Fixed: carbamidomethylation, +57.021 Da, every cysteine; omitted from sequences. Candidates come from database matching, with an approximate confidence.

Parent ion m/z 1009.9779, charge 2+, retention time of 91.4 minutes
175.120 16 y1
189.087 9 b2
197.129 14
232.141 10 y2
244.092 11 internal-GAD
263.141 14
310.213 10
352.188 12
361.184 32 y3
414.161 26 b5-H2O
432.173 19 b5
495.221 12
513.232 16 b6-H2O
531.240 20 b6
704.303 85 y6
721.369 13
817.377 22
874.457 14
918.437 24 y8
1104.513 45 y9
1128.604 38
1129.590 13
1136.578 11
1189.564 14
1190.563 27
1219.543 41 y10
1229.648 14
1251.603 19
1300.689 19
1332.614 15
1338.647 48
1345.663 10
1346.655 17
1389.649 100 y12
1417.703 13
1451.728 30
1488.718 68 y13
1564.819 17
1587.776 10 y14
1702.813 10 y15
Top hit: STGADVVGLDWTLPMDEGR (confidence 99%)
Modified residues: none | Elemental formula: C86H135N23O31S | Monoisotopic mass: 2017.9415 Da | Precursor error: -0.1 ppm | Matched intensity: 57% | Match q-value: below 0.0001 | Protein's organism: Myxococcus xanthus | Precursor neutral mass: 2017.941 Da

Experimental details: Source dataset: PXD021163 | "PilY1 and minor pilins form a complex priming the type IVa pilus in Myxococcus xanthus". The origin of the sample is Myxococcus xanthus DK 1622. The sample: strain: DK1622 derivative. Proteins were cut into peptides with trypsin. The mass spectrometer used for acquisition was Q Exactive.